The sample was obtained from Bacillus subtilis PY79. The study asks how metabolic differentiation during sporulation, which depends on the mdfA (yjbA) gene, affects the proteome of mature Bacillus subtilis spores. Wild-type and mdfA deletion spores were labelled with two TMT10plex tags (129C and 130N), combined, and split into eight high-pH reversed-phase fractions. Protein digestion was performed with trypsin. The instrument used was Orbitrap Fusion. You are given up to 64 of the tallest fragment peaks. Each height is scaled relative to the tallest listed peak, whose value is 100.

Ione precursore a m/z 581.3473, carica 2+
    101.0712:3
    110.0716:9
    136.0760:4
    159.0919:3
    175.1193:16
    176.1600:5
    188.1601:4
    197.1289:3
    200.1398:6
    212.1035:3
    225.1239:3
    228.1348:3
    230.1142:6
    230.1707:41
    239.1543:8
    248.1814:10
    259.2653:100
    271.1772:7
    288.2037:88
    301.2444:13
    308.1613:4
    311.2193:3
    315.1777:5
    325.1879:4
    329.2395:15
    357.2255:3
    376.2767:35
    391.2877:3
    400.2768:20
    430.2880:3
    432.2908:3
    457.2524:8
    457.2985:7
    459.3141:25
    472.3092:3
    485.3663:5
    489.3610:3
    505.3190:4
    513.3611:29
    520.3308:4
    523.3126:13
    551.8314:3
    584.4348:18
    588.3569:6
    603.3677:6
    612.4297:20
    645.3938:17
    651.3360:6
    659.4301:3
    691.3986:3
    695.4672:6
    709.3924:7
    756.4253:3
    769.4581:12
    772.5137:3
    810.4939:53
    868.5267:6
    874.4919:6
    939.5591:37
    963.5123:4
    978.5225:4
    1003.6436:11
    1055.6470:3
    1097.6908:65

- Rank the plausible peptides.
  (+229.16)-VALVM(+15.99)DLR [0.99]

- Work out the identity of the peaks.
  288.2037 = y2, 810.4939 = b6-64, 230.1707 = tag ion, 513.3611 = b3, 400.2768 = b2, 612.4297 = b4, 584.4348 = a4, 175.1193 = y1, 329.2395 = b1, 301.2444 = a1, 769.4581 = y7-64, 271.1772 = y2-17, 695.4672 = b5-64, 874.4919 = b6, 485.3663 = a3